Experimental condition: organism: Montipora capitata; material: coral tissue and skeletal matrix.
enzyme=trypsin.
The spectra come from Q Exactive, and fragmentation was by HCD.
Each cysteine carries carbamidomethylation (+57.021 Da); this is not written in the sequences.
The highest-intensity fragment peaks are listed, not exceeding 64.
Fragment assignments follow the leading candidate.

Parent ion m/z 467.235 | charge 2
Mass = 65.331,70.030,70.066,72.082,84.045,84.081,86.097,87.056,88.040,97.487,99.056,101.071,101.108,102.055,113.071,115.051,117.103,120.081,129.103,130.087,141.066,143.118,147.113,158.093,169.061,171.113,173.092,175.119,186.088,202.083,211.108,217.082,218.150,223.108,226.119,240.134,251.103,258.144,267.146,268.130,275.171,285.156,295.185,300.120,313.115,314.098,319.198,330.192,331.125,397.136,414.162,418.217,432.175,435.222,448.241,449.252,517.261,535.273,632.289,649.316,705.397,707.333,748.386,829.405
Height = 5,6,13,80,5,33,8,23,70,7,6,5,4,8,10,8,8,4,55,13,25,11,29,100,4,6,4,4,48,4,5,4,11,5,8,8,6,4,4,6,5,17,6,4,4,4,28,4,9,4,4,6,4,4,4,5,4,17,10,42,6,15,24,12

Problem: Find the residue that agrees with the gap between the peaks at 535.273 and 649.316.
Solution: A residue mass of 114.043, that of asparagine (N), matches the observed gap of 114.043.

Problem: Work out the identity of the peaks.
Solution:
mz,ion
147.113,y1
218.150,y2
319.198,y3
448.241,y4
535.273,y5
649.316,y6
748.386,y7
186.088,b2
285.156,b3
129.103,y1-H2O
130.087,y1-NH3
517.261,y5-H2O
632.289,y6-NH3
169.061,b2-NH3
267.146,b3-H2O
268.130,b3-NH3
87.056,a1
158.093,a2
143.118,int AV-CO
171.113,int AV
173.092,int TA
202.083,int NS
217.082,int SE
313.115,int NSE-H2O
331.125,int NSE
432.175,int NSET
72.082,immonium V
84.045,immonium E-H2O
84.081,immonium K-NH3
101.108,immonium K
102.055,immonium E

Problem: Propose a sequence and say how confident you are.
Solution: NAVNSETAK (high)

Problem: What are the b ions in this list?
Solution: b2 and b3.

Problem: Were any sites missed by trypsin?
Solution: None were missed.